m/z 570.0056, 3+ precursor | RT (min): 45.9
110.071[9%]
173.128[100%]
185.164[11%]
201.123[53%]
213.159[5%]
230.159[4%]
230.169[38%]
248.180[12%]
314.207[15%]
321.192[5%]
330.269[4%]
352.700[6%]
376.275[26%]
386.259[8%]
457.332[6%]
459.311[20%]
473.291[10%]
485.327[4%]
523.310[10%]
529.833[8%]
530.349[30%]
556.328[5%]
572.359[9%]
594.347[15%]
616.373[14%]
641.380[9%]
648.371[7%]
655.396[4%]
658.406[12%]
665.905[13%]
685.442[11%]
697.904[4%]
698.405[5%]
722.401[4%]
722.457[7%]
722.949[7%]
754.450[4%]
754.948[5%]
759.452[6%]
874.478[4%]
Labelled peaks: a(2) (173.128); int. LV-CO (185.164); b(2) (201.123); int. LV (213.159); intact tag (230.169); b(3) (314.207); y(1) (376.275); int. VK(tmt) (457.332); y(2)-CH4SO (459.311); int. K(tmt)D (473.291); y(2) (523.310); y(3)-CH4SO (530.349); int. VK(tmt)D (572.359); y(3) (594.347); y(7)-CH4SO++ (616.373); y(7)++ (648.371); y(4)-CH4SO (658.406); y(8)-CH4SO++ (665.905); int. LVK(tmt)D (685.442); y(8)++ (697.904); y(8)++ isotope (698.405); y(4) (722.401); y(9)++ (754.450); y(9)++ isotope (754.948); y(5)-CH4SO (759.452); y(6)-CH4SO (874.478)
Peptide candidates:
- SILVK(tmt)DTQAM(ox)K(tmt) - 99%
Modifications: a TMT 6/10/11-plex tag on K5, oxidation on M10 and a TMT 6/10/11-plex tag on K11; Mass error: -3.3 ppm; Precursor neutral mass: 1706.995 Da; Residues whose order the peaks leave open: S1-I2, K5-T7

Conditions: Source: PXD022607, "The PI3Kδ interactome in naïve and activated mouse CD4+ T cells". Sample from Mus musculus. Recorded for this sample: material: CD4+ T cell blasts; extract: streptavidin affinity purification; mixed: p110δ-AviTag vs control pull-down, unstimulated vs TCR-stimulated. The peptides result from digestion with trypsin. The instrument in this experiment was Q Exactive Plus; ions were fragmented by HCD.